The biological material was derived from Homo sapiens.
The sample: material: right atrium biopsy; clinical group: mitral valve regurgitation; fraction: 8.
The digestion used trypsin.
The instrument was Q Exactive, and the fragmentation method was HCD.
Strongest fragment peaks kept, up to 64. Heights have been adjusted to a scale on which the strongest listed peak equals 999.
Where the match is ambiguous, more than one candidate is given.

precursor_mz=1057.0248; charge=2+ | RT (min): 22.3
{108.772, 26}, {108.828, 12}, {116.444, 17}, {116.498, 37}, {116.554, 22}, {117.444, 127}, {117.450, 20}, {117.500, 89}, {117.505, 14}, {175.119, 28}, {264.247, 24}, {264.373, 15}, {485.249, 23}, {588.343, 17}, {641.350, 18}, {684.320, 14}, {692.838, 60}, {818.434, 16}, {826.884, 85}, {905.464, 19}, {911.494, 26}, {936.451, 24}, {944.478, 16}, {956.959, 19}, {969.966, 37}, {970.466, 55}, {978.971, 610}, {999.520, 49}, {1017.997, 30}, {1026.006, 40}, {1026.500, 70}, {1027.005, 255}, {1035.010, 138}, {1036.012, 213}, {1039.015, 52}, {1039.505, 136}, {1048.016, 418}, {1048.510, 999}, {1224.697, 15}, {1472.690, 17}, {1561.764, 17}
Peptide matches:
1. LQSIGTENTEENRRFYR (0.90)
Mods: none; Precursor mass error: +0.1 ppm; Backbone bonds with an ion: 6 of 16; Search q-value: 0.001; Precursor neutral mass: 2112.035 Da
What each peak is:
  175.119 y1
  485.249 y3
  641.350 y4
  684.320 y10-NH3^2
  692.838 y10^2
  911.494 y6
  936.451 y15^2
  969.966 b16^2
  970.466 b16^2 isotope
  1048.016 p-H2O^2
  1048.510 p-NH3^2
  1472.690 b13